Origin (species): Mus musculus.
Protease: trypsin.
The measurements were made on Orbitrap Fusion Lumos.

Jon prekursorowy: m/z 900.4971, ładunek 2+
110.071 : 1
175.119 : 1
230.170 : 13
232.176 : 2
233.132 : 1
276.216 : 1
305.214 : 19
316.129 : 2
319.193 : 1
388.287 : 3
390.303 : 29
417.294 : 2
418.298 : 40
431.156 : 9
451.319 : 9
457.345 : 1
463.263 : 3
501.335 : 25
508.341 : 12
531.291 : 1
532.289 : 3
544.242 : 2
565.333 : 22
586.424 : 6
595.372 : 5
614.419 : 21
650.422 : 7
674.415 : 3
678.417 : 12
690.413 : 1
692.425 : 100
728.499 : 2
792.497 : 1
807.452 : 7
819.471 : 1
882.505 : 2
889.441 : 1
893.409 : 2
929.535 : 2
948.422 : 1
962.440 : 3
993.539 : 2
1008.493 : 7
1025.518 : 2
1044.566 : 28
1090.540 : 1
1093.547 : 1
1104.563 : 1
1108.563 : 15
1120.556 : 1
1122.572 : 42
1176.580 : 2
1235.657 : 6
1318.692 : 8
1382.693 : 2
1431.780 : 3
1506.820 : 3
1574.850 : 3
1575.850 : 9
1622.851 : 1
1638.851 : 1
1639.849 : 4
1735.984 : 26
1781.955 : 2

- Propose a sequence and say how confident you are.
  (tmtpro)-IM(ox)LPW(diox)DPSGK(tmtpro) - 90%

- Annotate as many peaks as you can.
  y1 (451.319); y2 (508.341); y3 (595.372); y4 (692.425); y5 (807.452); y6 (1025.518); y7 (1122.572); y8 (1235.657); y9 (1382.693); b1 (418.298); b2 (565.333); b3 (678.417); b5 (993.539); b6 (1108.563); y4-H2O (674.415); y6-NH3 (1008.493); y7-H2O (1104.563); y9-CH4SO (1318.692); b2-CH4SO (501.335); b3-CH4SO (614.419); b5-CH4SO (929.535); b6-CH4SO (1044.566); a1 (390.303); a3 (650.422); PW(diox) internal (316.129); PW(diox)D internal (431.156); LPW(diox)D internal (544.242); tag ion (305.214)

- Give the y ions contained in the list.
  y1, y2, y3, y4, y5, y6, y7, y8 and y9.

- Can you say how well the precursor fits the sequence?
  Calculation gives m/z 900.4965, hence an error of +0.7 ppm.